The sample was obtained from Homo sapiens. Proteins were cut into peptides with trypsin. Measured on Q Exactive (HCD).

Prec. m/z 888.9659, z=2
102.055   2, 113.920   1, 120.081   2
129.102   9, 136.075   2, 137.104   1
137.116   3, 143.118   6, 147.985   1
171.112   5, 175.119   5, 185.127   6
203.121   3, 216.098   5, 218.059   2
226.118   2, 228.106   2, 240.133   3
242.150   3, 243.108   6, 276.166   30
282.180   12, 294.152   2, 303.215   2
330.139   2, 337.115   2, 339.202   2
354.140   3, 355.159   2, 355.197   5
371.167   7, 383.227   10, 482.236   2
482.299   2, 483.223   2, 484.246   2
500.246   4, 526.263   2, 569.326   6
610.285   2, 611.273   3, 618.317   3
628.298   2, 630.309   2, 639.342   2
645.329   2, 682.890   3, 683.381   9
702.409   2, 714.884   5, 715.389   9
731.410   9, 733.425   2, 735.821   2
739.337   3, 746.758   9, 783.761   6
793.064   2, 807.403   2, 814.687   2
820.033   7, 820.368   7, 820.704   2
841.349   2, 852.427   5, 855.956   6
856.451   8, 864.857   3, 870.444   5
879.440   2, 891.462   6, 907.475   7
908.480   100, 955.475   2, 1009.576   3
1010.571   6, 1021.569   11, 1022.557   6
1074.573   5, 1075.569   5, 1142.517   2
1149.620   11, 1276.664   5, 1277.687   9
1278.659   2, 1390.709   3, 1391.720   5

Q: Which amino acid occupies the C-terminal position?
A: R, that is, arginine.

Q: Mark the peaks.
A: 143.12 = a2, 171.11 = b2, 185.13 = y1, 216.10 = internal-SQ, 226.12 = internal-PQ, 240.13 = b3-H2O, 242.15 = internal-QI, 243.11 = internal-QN, 282.18 = y2, 330.14 = internal-SQN, 339.20 = internal-QIP, 371.17 = internal-QNQ, 383.23 = y3, 482.24 = b5-H2O, 482.30 = y4, 483.22 = b5-NH3, 500.25 = b5, 526.26 = internal-PQNSV, 569.33 = y5, 610.29 = b6-H2O, 611.27 = b6-NH3, 628.30 = b6, 639.34 = y11++, 739.34 = b7-NH3, 852.43 = b8-NH3, 891.46 = y8-NH3, 908.48 = y8, 1021.57 = y9, 1149.62 = y10, 1277.69 = y11, 1391.72 = y12

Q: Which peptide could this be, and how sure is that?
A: GLSQNQQIPQNSVTPR(+10.01)
ID confidence: confident, 99%

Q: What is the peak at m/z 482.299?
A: m/z 482.299: y4, the last 4 residues (VTPR), charge 1+.

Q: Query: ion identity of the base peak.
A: For m/z 908.480, the assignment is y8: the last 8 residues (PQNSVTPR), charge 1+.

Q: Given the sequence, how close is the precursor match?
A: The computed m/z is 888.9650; the error is therefore +1.1 ppm.

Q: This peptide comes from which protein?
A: Protein ELYS (AHCTF1, Q8WYP5), residues 1795 to 1810.